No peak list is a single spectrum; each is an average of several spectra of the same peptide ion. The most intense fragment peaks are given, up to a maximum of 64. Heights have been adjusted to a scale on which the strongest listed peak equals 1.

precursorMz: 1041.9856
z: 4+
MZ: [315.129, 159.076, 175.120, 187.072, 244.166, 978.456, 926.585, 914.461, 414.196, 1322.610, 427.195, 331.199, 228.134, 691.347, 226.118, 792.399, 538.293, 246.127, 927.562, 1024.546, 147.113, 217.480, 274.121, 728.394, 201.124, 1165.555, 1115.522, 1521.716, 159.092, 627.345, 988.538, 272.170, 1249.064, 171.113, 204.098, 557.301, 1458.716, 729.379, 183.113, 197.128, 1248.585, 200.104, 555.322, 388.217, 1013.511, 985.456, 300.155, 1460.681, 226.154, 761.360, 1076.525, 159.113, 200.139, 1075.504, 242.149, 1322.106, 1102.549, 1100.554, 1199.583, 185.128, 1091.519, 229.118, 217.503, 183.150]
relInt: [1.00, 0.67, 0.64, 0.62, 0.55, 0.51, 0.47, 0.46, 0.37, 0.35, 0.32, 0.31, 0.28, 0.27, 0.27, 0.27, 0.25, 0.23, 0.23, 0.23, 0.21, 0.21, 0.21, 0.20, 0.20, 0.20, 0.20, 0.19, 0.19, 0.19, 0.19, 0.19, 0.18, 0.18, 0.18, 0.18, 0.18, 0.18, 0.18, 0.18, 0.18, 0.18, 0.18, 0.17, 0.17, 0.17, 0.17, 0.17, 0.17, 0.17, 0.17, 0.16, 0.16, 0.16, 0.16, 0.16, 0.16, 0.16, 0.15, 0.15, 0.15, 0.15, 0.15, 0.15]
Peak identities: 147.113 [y1 +K] | 244.166 [y2 +P] | 331.199 [y3 +S] | 388.217 [y4 +G] | 691.347 [y7 +GM[Oxidation]V] | 792.399 [y8 +T] | 978.456 [y10 +GE] | 1521.716 [y15] | 761.360 [y15++] | 187.072 [b2 +DA] | 315.129 [b3 +Q] | 414.196 [b4 +V] | 1458.716 [b13] | 1249.064 [b21++] | 1322.610 [b22++ +F] | 226.154 [y2-H2O] | 627.345 [y7-CH4SO] | 728.394 [y8-CH4SO] | 914.461 [y10-CH4SO] | 1100.554 [y12-CH4SO] | 159.076 [a2]
Call: DAQVLDELMGERTDTFLFHYN[Deamidated]FPPYSVGETGM[Oxidation]VGSPK
Match confidence: high
Other possibilities: none close
Modified residues: deamidation on N21 and oxidation on M32
Elemental formula: C186H274N44O61S2
Matched intensity: 45%
Species: Escherichia coli

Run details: The sample was obtained from Escherichia coli. The spectra were recorded with HCD fragmentation.